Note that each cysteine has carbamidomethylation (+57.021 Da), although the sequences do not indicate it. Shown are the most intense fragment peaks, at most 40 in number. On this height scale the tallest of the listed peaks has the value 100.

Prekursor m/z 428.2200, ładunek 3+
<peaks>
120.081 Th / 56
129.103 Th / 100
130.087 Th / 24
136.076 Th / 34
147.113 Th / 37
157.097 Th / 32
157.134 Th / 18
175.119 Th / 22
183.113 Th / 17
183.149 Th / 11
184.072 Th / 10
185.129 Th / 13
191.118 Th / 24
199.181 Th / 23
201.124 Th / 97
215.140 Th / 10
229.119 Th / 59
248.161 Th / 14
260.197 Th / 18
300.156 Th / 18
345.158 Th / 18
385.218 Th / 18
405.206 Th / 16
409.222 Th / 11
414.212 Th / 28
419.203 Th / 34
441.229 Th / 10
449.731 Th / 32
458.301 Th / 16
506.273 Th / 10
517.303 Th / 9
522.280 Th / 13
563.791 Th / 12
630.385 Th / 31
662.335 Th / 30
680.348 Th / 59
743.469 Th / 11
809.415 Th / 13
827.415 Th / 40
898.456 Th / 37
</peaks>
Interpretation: [Carbamyl]-LDIAFGTHHTK [0.90]
Mods: carbamylation on the N-terminus
Molecular formula: C57H87N17O17
Calculated monoisotopic mass: 1281.6466 Da
Mass error: -6.5 ppm
Source protein: Tyrosyl-DNA phosphodiesterase 1 (TDP1, Q9NUW8)
Neutral mass: 1281.638 Da
Order not fixed by the main ion series: G6-T7
Peak assignments:
<peaks>
120.081 Th / 56 <imm F>
129.103 Th / 100 <a1+>
130.087 Th / 24 <y1-NH3+>
136.076 Th / 34 <n/a>
147.113 Th / 37 <y1+>
157.097 Th / 32 <b1+>
157.134 Th / 18 <int. IA-CO>
175.119 Th / 22 <n/a>
183.113 Th / 17 <n/a>
183.149 Th / 11 <n/a>
184.072 Th / 10 <n/a>
185.129 Th / 13 <int. IA>
191.118 Th / 24 <n/a>
199.181 Th / 23 <n/a>
201.124 Th / 97 <int. DI-CO>
215.140 Th / 10 <n/a>
229.119 Th / 59 <int. DI>
248.161 Th / 14 <y2+>
260.197 Th / 18 <n/a>
300.156 Th / 18 <y8+++>
345.158 Th / 18 <n/a>
385.218 Th / 18 <y3+>
405.206 Th / 16 <y7-H2O++>
409.222 Th / 11 <n/a>
414.212 Th / 28 <y7++>
419.203 Th / 34 <n/a>
441.229 Th / 10 <n/a>
449.731 Th / 32 <b8++>
458.301 Th / 16 <n/a>
506.273 Th / 10 <y9++>
517.303 Th / 9 <n/a>
522.280 Th / 13 <y4+>
563.791 Th / 12 <y10++>
630.385 Th / 31 <n/a>
662.335 Th / 30 <y6-H2O+>
680.348 Th / 59 <y6+>
743.469 Th / 11 <n/a>
809.415 Th / 13 <y7-H2O+>
827.415 Th / 40 <y7+>
898.456 Th / 37 <n/a>
</peaks>

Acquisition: Sample origin: Homo sapiens. Recorded for this sample: run type: fraction series; strain: HEK293; material: cells; dose: 250 µg peptide; fraction: 05. Protein cleavage by trypsin. The fragmentation method was HCD.